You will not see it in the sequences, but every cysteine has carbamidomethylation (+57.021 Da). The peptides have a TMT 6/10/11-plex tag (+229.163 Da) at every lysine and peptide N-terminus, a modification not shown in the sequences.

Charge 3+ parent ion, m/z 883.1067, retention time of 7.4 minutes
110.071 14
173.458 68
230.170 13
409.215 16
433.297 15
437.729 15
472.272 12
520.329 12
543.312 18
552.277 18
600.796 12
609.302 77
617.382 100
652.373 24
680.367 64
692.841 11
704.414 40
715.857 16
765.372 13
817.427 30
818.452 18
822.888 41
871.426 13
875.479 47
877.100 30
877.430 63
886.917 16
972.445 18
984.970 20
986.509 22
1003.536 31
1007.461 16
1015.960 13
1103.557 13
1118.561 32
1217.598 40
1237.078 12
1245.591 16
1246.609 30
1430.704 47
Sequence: GGQAHHGTQNPSQDQGNSPSGK
Match confidence: 0.99
Next best: -
Chemical formula: C102[13C]8H173N35[15N]2O39 | Precursor mass error: +3.1 ppm | Bonds covered: 16 of 21 | Protein match: Semenogelin-2 (SEMG2, Q02383) | Residues: 132-153 | Species: Homo sapiens | Measured neutral mass: 2646.298 Da
Ion assignments:
617.382 → y4
609.302 → b10^2
680.367 → b5
877.430 → prec-NH3^3
1430.704 → y12
875.479 → y7
822.888 → b14^2
1217.598 → b10
704.414 → y5
1118.561 → y9
1003.536 → y8
817.427 → b6
877.100 → prec-H2O^3
1246.609 → y10
652.373 → a5
986.509 → y8-NH3
552.277 → b9^2
543.312 → b4
972.445 → b17^2
818.452 → y6
715.857 → y12^2
409.215 → b6^2
1007.461 → b18-NH3^2
886.917 → b15^2
437.729 → b7^2
433.297 → y2
110.071 → imm. H
765.372 → b13^2
1015.960 → b18^2
1103.557 → b9
230.170 → intact tag
520.329 → y3
600.796 → b10-NH3^2
472.272 → b3

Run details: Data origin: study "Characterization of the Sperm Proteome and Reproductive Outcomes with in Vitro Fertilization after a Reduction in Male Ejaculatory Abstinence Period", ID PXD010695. The biological material was derived from Homo sapiens. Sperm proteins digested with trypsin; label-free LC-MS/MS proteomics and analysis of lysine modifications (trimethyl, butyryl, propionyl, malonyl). Digested with trypsin. Instrument: Orbitrap Fusion (fragmentation by HCD).